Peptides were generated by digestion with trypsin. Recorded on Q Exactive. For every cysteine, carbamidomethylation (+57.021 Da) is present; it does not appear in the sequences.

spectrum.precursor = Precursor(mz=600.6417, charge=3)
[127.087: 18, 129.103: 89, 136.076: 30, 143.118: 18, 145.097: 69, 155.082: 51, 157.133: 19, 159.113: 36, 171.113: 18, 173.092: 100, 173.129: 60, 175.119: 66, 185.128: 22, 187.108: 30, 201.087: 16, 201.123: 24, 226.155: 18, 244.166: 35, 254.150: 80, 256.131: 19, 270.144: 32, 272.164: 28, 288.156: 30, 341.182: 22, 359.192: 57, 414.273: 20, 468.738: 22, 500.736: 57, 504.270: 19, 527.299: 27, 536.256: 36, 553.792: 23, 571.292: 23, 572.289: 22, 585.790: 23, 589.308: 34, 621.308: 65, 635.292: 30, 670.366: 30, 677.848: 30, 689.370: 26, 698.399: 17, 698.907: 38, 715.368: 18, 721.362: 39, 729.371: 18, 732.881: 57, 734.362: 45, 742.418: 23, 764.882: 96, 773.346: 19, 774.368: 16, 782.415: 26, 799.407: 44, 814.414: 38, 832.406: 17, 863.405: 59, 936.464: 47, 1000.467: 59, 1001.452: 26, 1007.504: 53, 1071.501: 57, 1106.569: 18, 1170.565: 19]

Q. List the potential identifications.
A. ATVSSIAVAHEVQAM[Oxidation]GGR
Confidence: very high, 99%

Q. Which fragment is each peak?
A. 143.118 is int(AV-CO); 145.097 is a2; 155.082 is b2-H2O; 157.133 is int(IA-CO); 159.113 is int(VS-CO); 171.113 is int(AV); 173.092 is b2; 173.129 is int(TV-CO); 175.119 is y1; 185.128 is int(IA); 187.108 is int(VS); 201.123 is int(TV); 244.166 is a3; 254.150 is b3-H2O; 270.144 is int(TVS-H2O); 272.164 is b3; 288.156 is int(TVS); 341.182 is b4-H2O; 359.192 is b4; 468.738 is y9-CH4SO²⁺; 500.736 is y9²⁺; 536.256 is y10²⁺; 553.792 is y11-CH4SO²⁺; 571.292 is y6-CH4SO; 585.790 is y11²⁺; 589.308 is y12-CH4SO²⁺; 621.308 is y12²⁺; 635.292 is y6; 670.366 is y7-CH4SO; 677.848 is y13²⁺; 689.370 is y14-CH4SO²⁺; 721.362 is y14²⁺; 732.881 is y15-CH4SO²⁺; 734.362 is y7; 764.882 is y15²⁺; 782.415 is y16-CH4SO²⁺; 799.407 is y8-CH4SO; 814.414 is y16²⁺; 863.405 is y8; 936.464 is y9-CH4SO; 1000.467 is y9; 1007.504 is y10-CH4SO; 1071.501 is y10; 1106.569 is y11-CH4SO; 1170.565 is y11

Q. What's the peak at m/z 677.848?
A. m/z 677.848 represents y13²⁺, namely the last 13 residues (IAVAHEVQAMGGR), charge 2+.

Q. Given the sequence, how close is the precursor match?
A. The calculated m/z is 600.6405, so the error is +2.0 ppm.

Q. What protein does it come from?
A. Methylenetetrahydrofolate reductase (FRAAL3686, Q0RJI3), residues 72 to 89.